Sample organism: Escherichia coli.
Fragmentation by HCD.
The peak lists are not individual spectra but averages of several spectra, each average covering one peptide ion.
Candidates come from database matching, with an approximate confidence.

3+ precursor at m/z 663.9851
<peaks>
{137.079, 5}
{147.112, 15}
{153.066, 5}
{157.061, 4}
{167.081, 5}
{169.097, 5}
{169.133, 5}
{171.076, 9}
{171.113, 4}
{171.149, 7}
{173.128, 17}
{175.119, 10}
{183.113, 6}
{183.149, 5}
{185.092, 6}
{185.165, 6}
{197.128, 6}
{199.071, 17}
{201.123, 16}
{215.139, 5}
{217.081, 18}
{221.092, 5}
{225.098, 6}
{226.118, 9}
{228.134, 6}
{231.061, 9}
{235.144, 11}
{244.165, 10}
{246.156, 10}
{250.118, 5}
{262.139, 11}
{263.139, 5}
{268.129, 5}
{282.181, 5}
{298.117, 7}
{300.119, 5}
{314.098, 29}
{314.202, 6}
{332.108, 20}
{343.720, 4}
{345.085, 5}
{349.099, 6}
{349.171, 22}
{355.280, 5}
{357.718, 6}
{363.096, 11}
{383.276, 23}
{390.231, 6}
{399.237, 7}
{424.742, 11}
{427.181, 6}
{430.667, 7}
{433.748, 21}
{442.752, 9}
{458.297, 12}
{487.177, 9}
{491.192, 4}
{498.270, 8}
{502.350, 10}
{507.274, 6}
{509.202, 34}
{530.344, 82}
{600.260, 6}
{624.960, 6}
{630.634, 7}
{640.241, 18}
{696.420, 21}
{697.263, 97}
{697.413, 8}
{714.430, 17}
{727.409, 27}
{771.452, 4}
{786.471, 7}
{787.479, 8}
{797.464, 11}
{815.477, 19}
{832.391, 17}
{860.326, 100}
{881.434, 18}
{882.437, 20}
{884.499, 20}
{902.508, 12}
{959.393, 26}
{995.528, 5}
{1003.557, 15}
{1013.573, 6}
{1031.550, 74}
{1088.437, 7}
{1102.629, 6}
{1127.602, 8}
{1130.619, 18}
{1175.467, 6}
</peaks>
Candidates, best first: {"RIIFPSTSEVYGMC[Carbamidomethyl]SDK": "high"}
Mods: carbamidomethylation on C14; Formula: C86H136N22O28S2; Monoisotopic mass: 1988.9336 Da; Cleavages seen: 14 of 16; From protein: Bifunctional polymyxin resistance protein ArnA (arnA, P77398); Location: 426-442; Taxon: Escherichia coli; Order not fixed by the main ion series: R1-I3
Assignments: 860.326 is y7, 697.263 is y6, 530.344 is b4, 1031.550 is b9, 509.202 is y4, 959.393 is y8, 383.276 is b3, 349.171 is y3, 696.420 is b6-H2O, 884.499 is b8-H2O, 815.477 is b7, 640.241 is y5, 217.081 is int SE, 1130.619 is b10, 714.430 is b6, 199.071 is int SE-H2O, 1003.557 is a9, 147.112 is y1, 902.508 is b8, 797.464 is b7-H2O, 262.139 is y2, 363.096 is int C[Carbamidomethyl]SD, 235.144 is int VY-CO, 502.350 is a4, 442.752 is b8-H2O^2, 697.413 is b6-H2O iso1, 787.479 is a7, 430.667 is y7^2, 1088.437 is y9, 399.237 is b7-H2O^2, 349.099 is int GMC[Carbamidomethyl], 314.202 is b5^2, 185.092 is int PS, 357.718 is b6^2, 1175.467 is y10, 1102.629 is a10, 507.274 is b9-H2O^2, 221.092 is int YG, 167.081 is int PS-H2O, 355.280 is a3, 263.139 is int VY, 345.085 is int C[Carbamidomethyl]SD-H2O, 491.192 is y4-H2O